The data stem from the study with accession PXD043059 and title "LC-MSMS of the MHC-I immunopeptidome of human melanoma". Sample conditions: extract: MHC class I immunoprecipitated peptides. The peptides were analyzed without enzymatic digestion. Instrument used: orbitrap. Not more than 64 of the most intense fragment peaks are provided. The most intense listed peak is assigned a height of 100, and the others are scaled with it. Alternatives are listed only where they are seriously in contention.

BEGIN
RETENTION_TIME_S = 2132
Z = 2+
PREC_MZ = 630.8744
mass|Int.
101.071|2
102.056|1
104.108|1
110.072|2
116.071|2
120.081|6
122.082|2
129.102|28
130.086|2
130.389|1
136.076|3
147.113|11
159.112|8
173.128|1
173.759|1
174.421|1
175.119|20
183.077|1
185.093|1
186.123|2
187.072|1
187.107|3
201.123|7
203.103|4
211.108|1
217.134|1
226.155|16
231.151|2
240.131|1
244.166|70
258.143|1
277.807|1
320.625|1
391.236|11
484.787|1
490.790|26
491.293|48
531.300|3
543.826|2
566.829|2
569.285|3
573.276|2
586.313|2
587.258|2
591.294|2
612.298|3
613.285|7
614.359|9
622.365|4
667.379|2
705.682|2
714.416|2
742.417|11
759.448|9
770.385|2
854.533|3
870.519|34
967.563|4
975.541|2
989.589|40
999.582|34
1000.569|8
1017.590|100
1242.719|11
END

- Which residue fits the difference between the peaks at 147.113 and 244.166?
  Spacing 97.053 -> proline (P), residue mass 97.053.

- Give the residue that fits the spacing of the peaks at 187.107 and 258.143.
  For a gap of 71.036, the match is alanine (A), with residue mass 71.037.

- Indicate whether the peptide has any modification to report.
  No, nothing to report.

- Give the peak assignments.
  147.113 y_1 +K | 244.166 y_2 +P | 391.236 y_3 +F | 187.107 b_2 +SV | 258.143 b_3 +A | 614.359 b_6 +RLS | 742.417 b_7 +Q | 870.519 b_8 +K | 1017.590 b_9 +F | 129.102 y_1-H2O | 130.086 y_1-NH3 | 226.155 y_2-H2O | 240.131 b_3-H2O | 999.582 b_9-H2O | 1000.569 b_9-NH3 | 159.112 a_2 | 989.589 a_9 | 622.365 precursor-NH3^2 | 173.128 int. LS-CO | 201.123 int. LS | 101.071 immonium Q | 120.081 immonium F

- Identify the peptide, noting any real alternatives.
  SVARLSQKFPK
Certainty: near certain

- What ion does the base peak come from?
  The peak at m/z 1017.590 is assigned to b_9, which represents the first 9 residues (SVARLSQKF), charge 1+.

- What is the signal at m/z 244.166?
  m/z 244.166 corresponds to y_2, i.e. the last 2 residues (PK), charge 1+.